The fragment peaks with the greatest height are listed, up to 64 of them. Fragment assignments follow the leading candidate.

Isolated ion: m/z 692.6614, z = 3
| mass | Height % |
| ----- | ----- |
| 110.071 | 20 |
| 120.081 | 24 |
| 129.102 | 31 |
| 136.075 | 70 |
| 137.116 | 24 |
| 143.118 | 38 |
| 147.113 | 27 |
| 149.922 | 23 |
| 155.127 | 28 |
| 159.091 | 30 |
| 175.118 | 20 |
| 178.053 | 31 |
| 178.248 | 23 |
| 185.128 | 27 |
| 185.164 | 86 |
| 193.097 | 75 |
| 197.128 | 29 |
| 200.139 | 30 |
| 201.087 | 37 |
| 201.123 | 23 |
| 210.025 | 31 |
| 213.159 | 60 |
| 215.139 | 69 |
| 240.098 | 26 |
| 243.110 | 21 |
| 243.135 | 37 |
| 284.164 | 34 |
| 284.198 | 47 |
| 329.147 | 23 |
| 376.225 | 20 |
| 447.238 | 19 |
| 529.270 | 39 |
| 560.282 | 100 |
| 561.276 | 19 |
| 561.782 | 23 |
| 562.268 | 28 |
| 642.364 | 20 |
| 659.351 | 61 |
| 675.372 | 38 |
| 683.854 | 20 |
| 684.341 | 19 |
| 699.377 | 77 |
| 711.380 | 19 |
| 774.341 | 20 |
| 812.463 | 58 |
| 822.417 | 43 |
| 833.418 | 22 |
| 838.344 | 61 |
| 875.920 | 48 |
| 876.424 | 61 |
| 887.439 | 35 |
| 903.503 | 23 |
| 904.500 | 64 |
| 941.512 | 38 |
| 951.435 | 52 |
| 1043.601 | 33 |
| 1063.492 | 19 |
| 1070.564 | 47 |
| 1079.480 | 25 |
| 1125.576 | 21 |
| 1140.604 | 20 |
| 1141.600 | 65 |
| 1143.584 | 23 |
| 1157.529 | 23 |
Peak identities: immonium Y = 136.075, y1-H2O = 137.116, y1 = 155.127, a2 = 185.164, b2 = 213.159, y2 = 284.164, b3 = 284.198, y3 = 447.238, y4 = 562.268, y6-CH4SO = 774.341, y6 = 838.344, y7 = 951.435, y8 = 1079.480
Candidates:
1. VLAVNQENEQLM(ox)EDYEK(+8), confident, 99%
Molecular formula: C81[13C]6H138N20[15N]2O34S | Mass error: +0.7 ppm | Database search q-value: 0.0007 | Neutral mass: 2074.962 Da

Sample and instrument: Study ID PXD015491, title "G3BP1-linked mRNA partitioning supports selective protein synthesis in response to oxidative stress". Organism(s): Homo sapiens. The sample: strain: PC-3; material: cells; extract: streptavidin pull-down of APEX-biotinylated proteins; silac mix: light empty-vector APEX control and heavy APEX-G3BP1. Proteins were proteolysed with trypsin. Note that the data were acquired on Orbitrap Fusion Lumos with HCD fragmentation.